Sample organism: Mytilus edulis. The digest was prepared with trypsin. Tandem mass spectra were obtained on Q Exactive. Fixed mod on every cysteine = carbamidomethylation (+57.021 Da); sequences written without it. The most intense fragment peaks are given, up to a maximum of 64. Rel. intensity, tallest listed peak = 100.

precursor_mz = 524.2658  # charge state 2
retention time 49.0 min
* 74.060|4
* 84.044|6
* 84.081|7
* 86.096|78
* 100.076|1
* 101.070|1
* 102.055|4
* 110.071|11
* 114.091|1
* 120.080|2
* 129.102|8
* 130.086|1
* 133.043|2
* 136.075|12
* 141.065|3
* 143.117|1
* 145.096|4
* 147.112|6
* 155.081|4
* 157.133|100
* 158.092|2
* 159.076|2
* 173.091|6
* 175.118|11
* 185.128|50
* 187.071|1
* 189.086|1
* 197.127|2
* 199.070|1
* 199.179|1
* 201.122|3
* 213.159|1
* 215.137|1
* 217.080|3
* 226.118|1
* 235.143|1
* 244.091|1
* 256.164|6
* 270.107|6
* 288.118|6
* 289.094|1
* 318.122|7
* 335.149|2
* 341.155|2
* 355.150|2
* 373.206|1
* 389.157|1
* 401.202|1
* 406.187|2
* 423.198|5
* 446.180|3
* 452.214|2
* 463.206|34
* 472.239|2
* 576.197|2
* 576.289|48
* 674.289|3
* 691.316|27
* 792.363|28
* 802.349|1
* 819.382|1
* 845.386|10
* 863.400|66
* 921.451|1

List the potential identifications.
AIATDLGACR
P(correct): 0.99
Other candidates: -

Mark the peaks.
74.060 is immonium T | 86.096 is immonium L/I | 133.043 is immonium C(cam) | 145.096 is internal-AT-CO | 155.081 is internal-AT-H2O | 157.133 is a2 | 158.092 is y1-NH3 | 173.091 is internal-AT | 175.118 is y1 | 185.128 is b2 | 189.086 is internal-TD-CO | 199.070 is internal-TD-H2O | 217.080 is internal-TD | 256.164 is b3 | 270.107 is internal-ATD-H2O | 288.118 is internal-ATD | 289.094 is internal-GAC | 318.122 is y2-NH3 | 335.149 is y2 | 389.157 is y3-NH3 | 401.202 is internal-IATD | 406.187 is y3 | 423.198 is y8-H2O 2+ | 446.180 is y4-NH3 | 463.206 is y4 | 472.239 is b5 | 576.289 is y5 | 674.289 is y6-NH3 | 691.316 is y6 | 792.363 is y7 | 845.386 is y8-H2O | 863.400 is y8

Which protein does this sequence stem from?
PEX11C (MEDL_9374, A0A8S3QBZ0), residues 41 to 50.

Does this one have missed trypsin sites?
No missed sites.